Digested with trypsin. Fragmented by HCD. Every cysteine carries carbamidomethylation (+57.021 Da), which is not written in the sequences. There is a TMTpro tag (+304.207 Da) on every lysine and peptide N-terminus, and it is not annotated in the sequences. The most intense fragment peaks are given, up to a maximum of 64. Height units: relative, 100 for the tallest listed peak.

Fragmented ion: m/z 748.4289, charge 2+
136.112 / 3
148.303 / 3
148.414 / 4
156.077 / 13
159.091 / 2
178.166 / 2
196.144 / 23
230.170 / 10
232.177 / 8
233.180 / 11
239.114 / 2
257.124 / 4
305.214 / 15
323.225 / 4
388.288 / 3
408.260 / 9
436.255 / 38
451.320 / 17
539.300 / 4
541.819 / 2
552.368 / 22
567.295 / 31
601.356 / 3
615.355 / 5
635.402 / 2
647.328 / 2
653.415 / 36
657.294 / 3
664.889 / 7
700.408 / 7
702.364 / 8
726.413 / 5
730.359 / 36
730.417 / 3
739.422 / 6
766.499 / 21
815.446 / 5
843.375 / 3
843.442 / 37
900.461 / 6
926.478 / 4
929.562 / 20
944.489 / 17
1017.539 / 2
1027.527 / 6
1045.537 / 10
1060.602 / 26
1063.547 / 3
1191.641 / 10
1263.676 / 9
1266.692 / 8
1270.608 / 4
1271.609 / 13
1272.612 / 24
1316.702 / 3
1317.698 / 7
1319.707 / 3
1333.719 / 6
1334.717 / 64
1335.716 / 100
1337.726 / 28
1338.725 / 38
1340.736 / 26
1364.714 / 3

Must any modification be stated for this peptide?
The answer is no.

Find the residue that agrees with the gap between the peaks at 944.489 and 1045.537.
Gap of 101.048 observed, consistent with residue mass 101.048 for threonine (T).

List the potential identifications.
{"MMYLTTK": "very strong"}

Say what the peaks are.
- 451.320: y1
- 552.368: y2
- 653.415: y3
- 766.499: y4
- 929.562: y5
- 1060.602: y6
- 436.255: b1
- 567.295: b2
- 730.359: b3
- 843.442: b4
- 944.489: b5
- 1045.537: b6
- 635.402: y3-H2O
- 926.478: b5-H2O
- 1027.527: b6-H2O
- 408.260: a1
- 539.300: a2
- 702.364: a3
- 815.446: a4
- 1017.539: a6
- 739.422: prec-H2O 2+
- 305.214: whole tag

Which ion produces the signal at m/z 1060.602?
The identity of the m/z 1060.602 peak is y6: the last 6 residues (MYLTTK), charge 1+.

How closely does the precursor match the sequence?
The calculated value is m/z 748.4290, and the resulting error is -0.2 ppm.

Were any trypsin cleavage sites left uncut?
No missed cleavages.

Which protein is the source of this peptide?
MAGUK p55 subfamily member 2 (Mpp2, Q9WV34), residues 321 to 327.